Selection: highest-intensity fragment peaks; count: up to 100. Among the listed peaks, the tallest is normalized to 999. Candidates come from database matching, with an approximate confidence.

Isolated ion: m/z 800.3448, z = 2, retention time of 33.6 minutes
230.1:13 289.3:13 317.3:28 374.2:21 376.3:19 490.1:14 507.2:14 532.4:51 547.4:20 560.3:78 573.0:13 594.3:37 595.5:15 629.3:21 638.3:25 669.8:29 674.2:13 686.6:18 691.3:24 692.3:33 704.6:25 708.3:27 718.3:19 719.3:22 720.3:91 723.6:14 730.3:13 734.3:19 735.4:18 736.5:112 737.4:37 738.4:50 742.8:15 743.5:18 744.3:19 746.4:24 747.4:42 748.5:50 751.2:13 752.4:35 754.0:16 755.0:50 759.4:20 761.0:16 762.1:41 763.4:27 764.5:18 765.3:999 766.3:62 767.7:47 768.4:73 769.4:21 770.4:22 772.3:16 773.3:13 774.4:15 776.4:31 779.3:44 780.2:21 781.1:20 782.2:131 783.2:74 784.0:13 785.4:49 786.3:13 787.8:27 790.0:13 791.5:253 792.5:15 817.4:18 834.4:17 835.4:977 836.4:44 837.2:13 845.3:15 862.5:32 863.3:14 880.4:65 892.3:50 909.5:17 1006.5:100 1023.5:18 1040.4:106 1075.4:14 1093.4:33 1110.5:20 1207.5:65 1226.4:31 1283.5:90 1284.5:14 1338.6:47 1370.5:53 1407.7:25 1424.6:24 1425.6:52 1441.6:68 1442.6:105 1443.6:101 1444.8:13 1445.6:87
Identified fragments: 594.3 is y5; 708.3 is y6 +N; 765.3 is y7 +G; 880.4 is y8 +D; 1040.4 is y9 +C(+57.02); 1226.4 is y10 +W; 1283.5 is y11 +G; 317.3 is b1 +(+229.16)-S; 374.2 is b2 +G; 560.3 is b3 +W; 720.3 is b4 +C(+57.02); 835.4 is b5 +D; 892.3 is b6 +G; 1006.5 is b7 +N; 1093.4 is b8 +S; 1207.5 is b9 +N; 1338.6 is b10 +M; 1425.6 is b11 +S; 691.3 is y6-NH3; 747.4 is y7-H2O; 862.5 is y8-H2O; 1407.7 is b11-H2O; 532.4 is a3; 692.3 is a4; 791.5 is precursor-H2O++; 766.3 is y7 M+1; 836.4 is b5 M+1; 1284.5 is y11 M+1
Best candidate: (+229.16)-SGWC(+57.02)DGNSNMSR (99%)
Modifications: a TMT 6/10/11-plex tag on the N-terminus and carbamidomethylation on C4 | Molecular formula: C60[13C]4H99N20[15N]O23S2 | Monoisotopic mass: 1598.6769 Da | Mass error: -1.1 ppm | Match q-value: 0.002 | Protein: Plakophilin-1 (PKP1, Q13835) | Measured neutral mass: 1598.675 Da | Termini: one end was not made by the enzyme

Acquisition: The origin of the sample is Homo sapiens. Sample details: fraction: 17. The digesting enzyme was trypsin. Measured on Orbitrap Fusion Lumos (CID). The fragment scans are low resolution (about ±0.5 m/z).